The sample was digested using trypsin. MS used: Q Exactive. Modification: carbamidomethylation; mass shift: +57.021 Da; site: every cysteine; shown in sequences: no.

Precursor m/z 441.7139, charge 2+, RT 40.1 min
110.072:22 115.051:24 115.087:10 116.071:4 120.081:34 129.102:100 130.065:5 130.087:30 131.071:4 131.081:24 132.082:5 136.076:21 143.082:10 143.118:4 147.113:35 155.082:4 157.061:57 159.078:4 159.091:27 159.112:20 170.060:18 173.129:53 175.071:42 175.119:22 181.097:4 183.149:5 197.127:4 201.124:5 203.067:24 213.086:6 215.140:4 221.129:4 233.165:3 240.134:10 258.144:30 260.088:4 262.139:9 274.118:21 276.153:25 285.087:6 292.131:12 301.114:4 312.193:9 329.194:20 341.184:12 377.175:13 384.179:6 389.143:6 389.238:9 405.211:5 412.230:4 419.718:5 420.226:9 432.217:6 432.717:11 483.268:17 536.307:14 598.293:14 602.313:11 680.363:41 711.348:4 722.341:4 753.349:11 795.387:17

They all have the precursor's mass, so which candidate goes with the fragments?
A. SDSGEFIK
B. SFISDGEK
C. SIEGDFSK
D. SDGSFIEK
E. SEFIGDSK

Select D (SDGSFIEK).

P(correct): 0.99
Fragment matches:
- 129.102: y1-H2O+
- 175.071: a2+
- 680.363: y6+
- 147.113: y1+
- 120.081: imm. F
- 130.087: y1-NH3+
- 258.144: y2-H2O+
- 276.153: y2+
- 203.067: b2+
- 274.118: internal GSF-H2O
- 795.387: y7+
- 536.307: y4+
- 292.131: internal GSF
- 389.238: y3+
- 405.211: internal GSFI
- 260.088: b3+